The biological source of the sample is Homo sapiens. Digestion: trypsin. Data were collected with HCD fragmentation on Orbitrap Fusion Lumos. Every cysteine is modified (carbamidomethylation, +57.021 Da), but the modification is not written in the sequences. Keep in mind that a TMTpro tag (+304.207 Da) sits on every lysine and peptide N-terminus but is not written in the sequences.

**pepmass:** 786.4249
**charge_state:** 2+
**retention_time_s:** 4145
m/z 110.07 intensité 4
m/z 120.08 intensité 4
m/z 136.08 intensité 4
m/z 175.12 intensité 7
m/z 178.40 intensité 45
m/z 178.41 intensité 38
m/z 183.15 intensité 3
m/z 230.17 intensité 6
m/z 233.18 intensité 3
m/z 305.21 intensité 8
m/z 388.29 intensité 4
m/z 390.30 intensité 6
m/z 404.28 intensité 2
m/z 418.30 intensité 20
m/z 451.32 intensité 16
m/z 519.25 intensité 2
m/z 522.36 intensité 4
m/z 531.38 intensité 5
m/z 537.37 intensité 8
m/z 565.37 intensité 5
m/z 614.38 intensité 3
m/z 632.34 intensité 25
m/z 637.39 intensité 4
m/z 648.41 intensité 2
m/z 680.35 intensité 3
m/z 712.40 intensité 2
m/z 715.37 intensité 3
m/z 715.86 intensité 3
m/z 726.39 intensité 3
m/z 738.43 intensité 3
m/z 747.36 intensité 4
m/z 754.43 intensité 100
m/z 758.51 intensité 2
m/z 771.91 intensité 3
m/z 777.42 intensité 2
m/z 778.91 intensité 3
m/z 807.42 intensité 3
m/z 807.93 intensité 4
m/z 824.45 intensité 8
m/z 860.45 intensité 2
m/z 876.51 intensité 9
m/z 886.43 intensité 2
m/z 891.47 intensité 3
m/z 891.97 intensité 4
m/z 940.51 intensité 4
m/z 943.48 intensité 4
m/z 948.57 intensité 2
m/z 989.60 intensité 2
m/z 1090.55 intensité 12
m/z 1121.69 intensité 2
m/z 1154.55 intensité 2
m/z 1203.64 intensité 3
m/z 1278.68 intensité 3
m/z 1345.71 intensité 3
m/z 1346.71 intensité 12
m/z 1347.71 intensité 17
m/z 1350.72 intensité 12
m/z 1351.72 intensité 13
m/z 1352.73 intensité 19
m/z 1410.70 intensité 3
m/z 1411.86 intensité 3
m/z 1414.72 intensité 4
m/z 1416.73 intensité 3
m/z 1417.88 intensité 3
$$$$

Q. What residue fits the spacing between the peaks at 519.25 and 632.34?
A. Gap of 113.09 observed, consistent with residue mass 113.08 for leucine or isoleucine (L/I).

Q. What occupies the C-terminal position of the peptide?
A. Arginine (R)

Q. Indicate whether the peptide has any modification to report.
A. Yes. On the peptide: oxidation on M3.

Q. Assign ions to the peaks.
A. [(175.12, "y1 +R"), (519.25, "y5"), (632.34, "y6 +L"), (747.36, "y7 +D"), (860.45, "y8 +I"), (1154.55, "y10 +FM[Oxidation]"), (418.30, "b1 +L"), (565.37, "b2 +F"), (712.40, "b3 +M[Oxidation]"), (940.51, "b5 +ID"), (943.48, "y9-CH4SO"), (1090.55, "y10-CH4SO"), (648.41, "b3-CH4SO"), (876.51, "b5-CH4SO"), (989.60, "b6-CH4SO"), (390.30, "a1"), (537.37, "a2"), (754.43, "prec-CH4SO++"), (777.42, "prec-H2O++"), (120.08, "imm. F"), (305.21, "intact tag")]

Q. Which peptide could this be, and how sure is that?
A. LFM[Oxidation]IDLAGSER - 0.99